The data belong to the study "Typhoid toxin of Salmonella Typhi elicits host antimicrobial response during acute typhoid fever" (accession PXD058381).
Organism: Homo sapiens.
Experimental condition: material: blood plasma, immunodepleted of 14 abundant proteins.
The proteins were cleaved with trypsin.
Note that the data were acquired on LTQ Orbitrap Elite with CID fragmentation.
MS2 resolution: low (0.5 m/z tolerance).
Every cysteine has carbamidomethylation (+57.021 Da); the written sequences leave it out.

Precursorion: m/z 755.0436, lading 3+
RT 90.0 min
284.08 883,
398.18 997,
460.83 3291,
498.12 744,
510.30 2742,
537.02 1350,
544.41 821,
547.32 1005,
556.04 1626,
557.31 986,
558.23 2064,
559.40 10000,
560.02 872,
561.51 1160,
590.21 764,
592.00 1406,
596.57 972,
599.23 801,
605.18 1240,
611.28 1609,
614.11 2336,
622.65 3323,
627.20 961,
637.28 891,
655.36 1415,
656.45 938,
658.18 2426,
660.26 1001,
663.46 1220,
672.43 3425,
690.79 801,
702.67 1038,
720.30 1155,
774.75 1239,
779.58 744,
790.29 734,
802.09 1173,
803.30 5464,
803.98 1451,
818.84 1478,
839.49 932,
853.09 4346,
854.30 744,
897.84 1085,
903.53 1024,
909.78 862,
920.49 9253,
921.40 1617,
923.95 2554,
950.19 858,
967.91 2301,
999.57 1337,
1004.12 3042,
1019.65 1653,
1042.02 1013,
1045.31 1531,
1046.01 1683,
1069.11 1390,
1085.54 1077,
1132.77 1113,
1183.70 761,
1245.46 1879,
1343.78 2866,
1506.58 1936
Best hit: [Formyl]-KLGQSLDCNAEVYVVPWEK
Estimated confidence: outside chance
Close rivals: KLGQS[Formyl]LDCNAEVYVVPWEK - outside chance
Same sequence; the site is what is uncertain.
Precursor neutral mass: 2262.109 Da
What each peak is (top candidate): 559.40 -> y4, 920.49 -> y7, 460.83 -> y7(2+), 1019.65 -> y8, 510.30 -> y8(2+), 655.36 -> b6, 558.23 -> b10(2+), 622.65 -> b11(2+), 1343.78 -> b12, 672.43 -> b12(2+), 1506.58 -> b13, 803.30 -> b14(2+), 853.09 -> b15(2+), 903.53 -> y7-17, 663.46 -> b12-18(2+), 921.40 -> y7 M+1